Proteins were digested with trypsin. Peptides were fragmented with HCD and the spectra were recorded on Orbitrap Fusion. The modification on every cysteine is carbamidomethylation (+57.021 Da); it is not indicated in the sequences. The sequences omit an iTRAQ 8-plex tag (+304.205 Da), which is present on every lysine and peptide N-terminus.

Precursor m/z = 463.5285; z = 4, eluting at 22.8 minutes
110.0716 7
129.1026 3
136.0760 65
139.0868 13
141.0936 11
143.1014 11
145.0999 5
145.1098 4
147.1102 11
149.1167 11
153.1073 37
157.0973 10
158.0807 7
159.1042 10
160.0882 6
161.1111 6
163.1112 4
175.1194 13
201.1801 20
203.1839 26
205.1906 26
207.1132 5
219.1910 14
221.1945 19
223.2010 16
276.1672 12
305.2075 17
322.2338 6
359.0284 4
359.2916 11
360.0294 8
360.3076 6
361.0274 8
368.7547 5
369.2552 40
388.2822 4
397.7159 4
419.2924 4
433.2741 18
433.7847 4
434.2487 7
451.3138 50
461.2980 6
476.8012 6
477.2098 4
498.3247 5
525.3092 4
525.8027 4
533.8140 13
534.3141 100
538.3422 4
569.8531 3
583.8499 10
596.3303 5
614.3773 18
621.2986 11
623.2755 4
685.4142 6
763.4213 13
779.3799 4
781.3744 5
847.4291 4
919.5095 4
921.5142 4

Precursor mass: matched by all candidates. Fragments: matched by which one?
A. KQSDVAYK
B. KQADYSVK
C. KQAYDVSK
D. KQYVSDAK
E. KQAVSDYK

A = KQSDVAYK. Number of matched b and y ions: 7 for A, 2 for B, 3 for C, 2 for D and 3 for E.

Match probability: 99%
Peak assignments:
534.3141,b(4)^2
136.0760,imm. Y
451.3138,y(1)
369.2552,b(1)^2
614.3773,y(2)
305.2075,tag ion
583.8499,b(5)^2
476.8012,b(3)^2
685.4142,y(3)
525.3092,b(4)-H2O^2
525.8027,b(4)-NH3^2